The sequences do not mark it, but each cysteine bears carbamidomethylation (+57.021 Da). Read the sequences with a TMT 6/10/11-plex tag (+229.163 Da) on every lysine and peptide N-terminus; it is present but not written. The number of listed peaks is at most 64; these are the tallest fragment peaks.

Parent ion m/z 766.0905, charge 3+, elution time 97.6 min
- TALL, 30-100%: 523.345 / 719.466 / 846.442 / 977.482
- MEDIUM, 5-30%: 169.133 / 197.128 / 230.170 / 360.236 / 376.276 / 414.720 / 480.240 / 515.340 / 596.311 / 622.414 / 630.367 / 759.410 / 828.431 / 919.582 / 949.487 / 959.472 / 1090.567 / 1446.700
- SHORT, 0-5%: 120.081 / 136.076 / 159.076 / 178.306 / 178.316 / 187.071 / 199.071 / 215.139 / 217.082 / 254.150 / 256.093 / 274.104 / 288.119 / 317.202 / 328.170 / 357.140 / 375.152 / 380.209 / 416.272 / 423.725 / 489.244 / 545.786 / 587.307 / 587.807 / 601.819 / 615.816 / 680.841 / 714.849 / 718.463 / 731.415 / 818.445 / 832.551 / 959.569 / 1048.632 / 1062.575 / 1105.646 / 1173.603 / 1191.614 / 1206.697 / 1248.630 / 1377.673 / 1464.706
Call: SVVDESMLTGESLPVFK, probability 99%
Formula: C97[13C]8H172N20[15N]2O32S | Theoretical neutral mass: 2295.2438 Da | Precursor mass error: +2.6 ppm | Intensity explained: 87% | Measured neutral mass: 2295.250 Da | Order not shown by the fragments: none
Fragment ions: 376.276 y1, 523.345 y2, 622.414 y3, 719.466 y4, 360.236 y4^2, 832.551 y5, 919.582 y6, 1048.632 y7, 1105.646 y8, 1206.697 y9, 317.202 b1, 416.272 b2, 515.340 b3, 630.367 b4, 759.410 b5, 846.442 b6, 977.482 b7, 1090.567 b8, 1191.614 b9, 1248.630 b10, 1377.673 b11, 1464.706 b12, 828.431 b6-18, 959.472 b7-18, 1173.603 b9-18, 1446.700 b12-18, 731.415 a5, 818.445 a6, 949.487 a7, 1062.575 a8, 159.076 internal TG, 169.133 internal PV-28, 187.071 internal GE, 197.128 internal PV, 199.071 internal ES-18, 215.139 internal LT, 217.082 internal ES, 256.093 internal GES-18, 274.104 internal GES, 288.119 internal TGE, 375.152 internal TGES, 120.081 imm(F), 230.170 tag ion

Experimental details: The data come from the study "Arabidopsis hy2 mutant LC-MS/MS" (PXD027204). Organism of origin: Arabidopsis thaliana. The sample: strain: Col-4; material: seedlings; genotype: wild type; medium: half-strength Murashige and Skoog, 1% sucrose, agar; fraction: 5. Cleaved with trypsin. Mass spectrometer Orbitrap Fusion Lumos, fragmentation HCD.